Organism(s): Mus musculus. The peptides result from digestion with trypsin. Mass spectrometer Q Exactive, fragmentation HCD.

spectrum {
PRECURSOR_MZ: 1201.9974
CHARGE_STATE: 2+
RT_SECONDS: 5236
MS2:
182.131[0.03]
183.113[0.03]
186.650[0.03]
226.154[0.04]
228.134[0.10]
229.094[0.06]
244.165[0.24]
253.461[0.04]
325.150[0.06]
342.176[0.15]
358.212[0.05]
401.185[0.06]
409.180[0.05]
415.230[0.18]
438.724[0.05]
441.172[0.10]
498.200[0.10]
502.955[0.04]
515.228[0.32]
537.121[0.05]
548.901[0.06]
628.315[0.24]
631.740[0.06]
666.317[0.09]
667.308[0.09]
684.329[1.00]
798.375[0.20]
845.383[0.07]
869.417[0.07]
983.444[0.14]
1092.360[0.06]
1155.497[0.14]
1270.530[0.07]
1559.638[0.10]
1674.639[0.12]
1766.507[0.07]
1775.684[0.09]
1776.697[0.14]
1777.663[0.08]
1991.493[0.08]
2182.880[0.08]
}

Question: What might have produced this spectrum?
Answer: (+42.01)-MLNNLTDC(+57.02)EDGDGGANPGDGNPK, probability 0.99

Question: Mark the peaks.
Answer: y2-H2O (226.154) | int LN (228.134) | int NN (229.094) | y2 (244.165) | int LNN (342.176) | y3 (358.212) | b3 (401.185) | y4 (415.230) | int PGDGN (441.172) | b4-NH3 (498.200) | b4 (515.228) | b5 (628.315) | y7-H2O (666.317) | y7-NH3 (667.308) | y7 (684.329) | y8 (798.375) | y9 (869.417) | y11 (983.444) | y13 (1155.497) | y14 (1270.530) | y17 (1674.639) | y18 (1775.684) | y18 13C (1776.697)

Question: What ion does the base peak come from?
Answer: At m/z 684.329 the ion is y7, which denotes the last 7 residues (PGDGNPK), charge 1+.

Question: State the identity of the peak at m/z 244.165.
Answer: m/z 244.165 corresponds to y2, i.e. the last 2 residues (PK), charge 1+.